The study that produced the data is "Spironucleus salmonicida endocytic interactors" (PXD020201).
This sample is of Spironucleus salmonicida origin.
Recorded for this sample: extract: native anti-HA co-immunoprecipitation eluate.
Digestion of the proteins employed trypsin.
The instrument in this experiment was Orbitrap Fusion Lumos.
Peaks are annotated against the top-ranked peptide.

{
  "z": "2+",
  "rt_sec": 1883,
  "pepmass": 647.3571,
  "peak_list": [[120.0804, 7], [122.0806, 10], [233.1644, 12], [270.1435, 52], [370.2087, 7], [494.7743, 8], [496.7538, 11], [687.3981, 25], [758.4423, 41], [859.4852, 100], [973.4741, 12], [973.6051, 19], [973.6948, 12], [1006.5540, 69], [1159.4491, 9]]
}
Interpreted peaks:
687.3981,y(6)+
758.4423,y(7)+
859.4852,y(8)+
1006.5540,y(9)+
494.7743,y(9)-H2O++
270.1435,b(3)-H2O+
370.2087,int AANL
120.0804,F immonium
Candidate: SSLFTAANLLEK - 90%
Mods: none
Chemical formula: C58H96N14O19
Theoretical neutral mass: 1292.6976 Da
Precursor error: +1.6 ppm
Bond coverage: 4 of 11
Species: Spironucleus salmonicida
Order not fixed by the main ion series: S1-L3, A7-K12